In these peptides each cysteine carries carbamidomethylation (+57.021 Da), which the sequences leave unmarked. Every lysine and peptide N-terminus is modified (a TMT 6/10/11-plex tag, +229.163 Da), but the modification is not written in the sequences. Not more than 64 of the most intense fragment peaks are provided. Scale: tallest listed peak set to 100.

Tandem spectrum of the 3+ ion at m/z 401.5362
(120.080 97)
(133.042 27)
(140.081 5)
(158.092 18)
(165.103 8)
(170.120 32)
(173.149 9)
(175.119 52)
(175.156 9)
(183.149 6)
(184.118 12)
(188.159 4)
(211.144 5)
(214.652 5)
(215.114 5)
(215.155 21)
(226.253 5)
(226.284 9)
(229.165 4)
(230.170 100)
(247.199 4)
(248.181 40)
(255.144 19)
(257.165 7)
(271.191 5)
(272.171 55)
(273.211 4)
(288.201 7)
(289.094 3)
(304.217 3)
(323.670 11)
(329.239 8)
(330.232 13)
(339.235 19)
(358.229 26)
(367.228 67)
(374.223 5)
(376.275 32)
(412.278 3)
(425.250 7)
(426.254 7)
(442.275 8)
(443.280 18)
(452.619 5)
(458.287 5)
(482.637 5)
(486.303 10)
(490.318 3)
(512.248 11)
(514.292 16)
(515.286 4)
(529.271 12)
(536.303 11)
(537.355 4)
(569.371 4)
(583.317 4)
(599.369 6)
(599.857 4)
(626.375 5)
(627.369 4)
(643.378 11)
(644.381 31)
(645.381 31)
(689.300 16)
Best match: HFCQEPR, probability 95%
Modifications: only the fixed ones
Calculated monoisotopic mass: 1201.5865 Da
Precursor mass error: +0.2 ppm
Source protein: GPI alpha-1,2-mannosyltransferase 3 (PIGB, Q92521)
Residues: 246-252
Order not fixed by the main ion series: Q4-E5
Marked peaks: 175.119: y1 | 272.171: y2 | 529.271: y4 | 689.300: y5 | 367.228: b1 | 184.118: b1++ | 514.292: b2 | 158.092: y1-NH3 | 255.144: y2-NH3 | 512.248: y4-NH3 | 339.235: a1 | 486.303: a2 | 289.094: internal CQ | 120.080: imm(F) | 133.042: imm(C(cam)) | 230.170: cleaved tag

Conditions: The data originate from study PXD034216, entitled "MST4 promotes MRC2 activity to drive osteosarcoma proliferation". The specimen is from Homo sapiens. Sample details: strain: SaOS-2; material: osteosarcoma cells; tmt mix: MST4 overexpression and empty vector control, three replicates each. Proteolysis was carried out with trypsin. MS2 spectra: HCD, acquired on Orbitrap Fusion.